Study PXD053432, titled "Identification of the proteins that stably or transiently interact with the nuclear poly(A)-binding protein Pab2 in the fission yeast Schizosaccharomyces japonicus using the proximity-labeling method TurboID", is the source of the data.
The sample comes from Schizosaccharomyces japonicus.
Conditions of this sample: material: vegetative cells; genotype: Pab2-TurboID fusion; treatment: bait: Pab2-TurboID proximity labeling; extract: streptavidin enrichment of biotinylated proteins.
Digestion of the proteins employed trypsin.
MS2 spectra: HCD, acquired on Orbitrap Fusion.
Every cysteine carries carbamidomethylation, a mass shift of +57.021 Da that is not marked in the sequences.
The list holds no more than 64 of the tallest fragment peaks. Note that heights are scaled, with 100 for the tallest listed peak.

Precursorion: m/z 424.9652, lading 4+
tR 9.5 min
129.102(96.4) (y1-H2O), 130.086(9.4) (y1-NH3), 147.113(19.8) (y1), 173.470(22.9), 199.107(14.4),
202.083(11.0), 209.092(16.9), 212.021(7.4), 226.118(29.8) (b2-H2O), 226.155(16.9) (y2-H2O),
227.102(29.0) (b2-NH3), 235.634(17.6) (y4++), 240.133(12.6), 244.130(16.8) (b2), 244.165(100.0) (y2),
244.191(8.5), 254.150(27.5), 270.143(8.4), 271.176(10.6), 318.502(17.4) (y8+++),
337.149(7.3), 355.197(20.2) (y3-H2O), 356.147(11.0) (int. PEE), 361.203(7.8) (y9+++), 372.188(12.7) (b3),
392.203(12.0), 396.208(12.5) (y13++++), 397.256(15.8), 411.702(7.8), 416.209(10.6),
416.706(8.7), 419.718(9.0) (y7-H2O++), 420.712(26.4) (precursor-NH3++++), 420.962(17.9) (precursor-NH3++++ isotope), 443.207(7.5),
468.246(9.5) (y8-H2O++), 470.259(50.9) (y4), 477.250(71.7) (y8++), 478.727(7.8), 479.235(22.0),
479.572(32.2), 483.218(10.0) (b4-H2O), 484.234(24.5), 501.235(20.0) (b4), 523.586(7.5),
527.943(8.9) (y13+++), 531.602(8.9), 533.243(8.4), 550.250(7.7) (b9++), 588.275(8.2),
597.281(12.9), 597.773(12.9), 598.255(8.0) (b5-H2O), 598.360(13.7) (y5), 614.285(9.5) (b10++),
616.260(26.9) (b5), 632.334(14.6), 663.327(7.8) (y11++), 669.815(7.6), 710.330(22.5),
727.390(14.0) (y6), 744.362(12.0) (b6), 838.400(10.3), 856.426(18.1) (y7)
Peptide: DKQEDKPEEKPEPK
How sure: almost certain
Modifications: none | Formula: C72H117N19O28 | Monoisotopic mass: 1695.8315 Da | Error: +0.1 ppm | Explained intensity: 65% | Backbone bonds with an ion: 12 of 13 | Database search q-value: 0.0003 | Protein match: Translation initiation factor eIF4G (tif471, B6JZC5) | Position in protein: 146-159 | Stretches of unproven order: P11-E12